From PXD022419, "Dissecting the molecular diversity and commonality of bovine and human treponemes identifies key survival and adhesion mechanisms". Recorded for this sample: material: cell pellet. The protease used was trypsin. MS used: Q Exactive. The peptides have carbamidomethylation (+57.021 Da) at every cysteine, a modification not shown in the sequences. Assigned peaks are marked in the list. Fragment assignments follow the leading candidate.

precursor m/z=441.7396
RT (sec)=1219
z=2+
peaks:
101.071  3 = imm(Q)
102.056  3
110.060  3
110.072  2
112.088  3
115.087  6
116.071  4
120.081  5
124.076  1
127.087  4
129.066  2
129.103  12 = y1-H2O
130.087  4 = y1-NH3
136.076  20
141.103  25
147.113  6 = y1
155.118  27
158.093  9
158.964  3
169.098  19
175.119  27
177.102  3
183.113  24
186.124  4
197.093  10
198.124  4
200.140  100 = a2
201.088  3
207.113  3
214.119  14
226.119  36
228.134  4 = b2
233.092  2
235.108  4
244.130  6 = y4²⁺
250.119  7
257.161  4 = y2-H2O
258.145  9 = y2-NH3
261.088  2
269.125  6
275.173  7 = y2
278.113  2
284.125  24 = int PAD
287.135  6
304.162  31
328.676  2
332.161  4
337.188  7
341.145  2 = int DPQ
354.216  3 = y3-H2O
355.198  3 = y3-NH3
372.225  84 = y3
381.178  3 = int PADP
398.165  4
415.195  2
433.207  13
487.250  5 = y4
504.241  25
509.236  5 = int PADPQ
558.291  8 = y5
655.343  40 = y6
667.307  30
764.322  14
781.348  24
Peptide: NIPADPQK
Conf.: firm
Monoisotopic mass: 881.4607 Da; Error: +4.5 ppm; Intensity explained: 43%; Order taken from the database: N1-I2
Likely co-fragmented peptide: VNYAEER (2+, m/z 440.71): y1 175.119, b2 214.119, y2 304.162, y3 433.207, y4 504.241, y5 667.307, y6 781.348